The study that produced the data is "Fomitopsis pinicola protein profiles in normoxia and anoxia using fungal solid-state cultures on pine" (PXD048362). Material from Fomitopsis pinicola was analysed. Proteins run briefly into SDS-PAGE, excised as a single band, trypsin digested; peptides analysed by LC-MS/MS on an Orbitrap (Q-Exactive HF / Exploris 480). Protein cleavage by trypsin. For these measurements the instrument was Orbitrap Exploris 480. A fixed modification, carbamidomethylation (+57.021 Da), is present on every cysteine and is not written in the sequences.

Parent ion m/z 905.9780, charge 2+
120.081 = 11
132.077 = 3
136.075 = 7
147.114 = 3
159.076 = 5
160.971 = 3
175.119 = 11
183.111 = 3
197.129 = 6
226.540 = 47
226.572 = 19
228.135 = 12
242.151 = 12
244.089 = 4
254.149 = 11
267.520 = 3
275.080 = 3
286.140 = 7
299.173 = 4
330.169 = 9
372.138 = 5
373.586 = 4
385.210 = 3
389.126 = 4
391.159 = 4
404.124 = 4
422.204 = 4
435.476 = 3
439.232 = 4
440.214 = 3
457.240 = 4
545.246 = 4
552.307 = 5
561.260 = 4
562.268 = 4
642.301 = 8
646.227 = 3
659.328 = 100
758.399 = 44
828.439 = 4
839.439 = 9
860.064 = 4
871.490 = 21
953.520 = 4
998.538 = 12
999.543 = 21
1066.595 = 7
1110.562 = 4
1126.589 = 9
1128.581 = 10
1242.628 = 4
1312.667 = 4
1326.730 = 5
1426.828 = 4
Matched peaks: y1 +R = 175.12, y8 = 998.54, y9 +Q = 1126.59, y10 +W = 1312.67, b2 +LN = 228.14, b10-H2O = 1128.58, Imm-F = 120.08, Imm-Y = 136.08
Possible peptides:
  LNLGTWQGIYLTEFR 0.90
Modifications: none
Molecular formula: C85H127N21O23
Monoisotopic mass: 1809.9414 Da
Precursor error: +0.0 ppm
Cleavages seen: 5 of 14
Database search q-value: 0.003
Residues the ladder does not order: L1-N2, L3-T5, G8-F14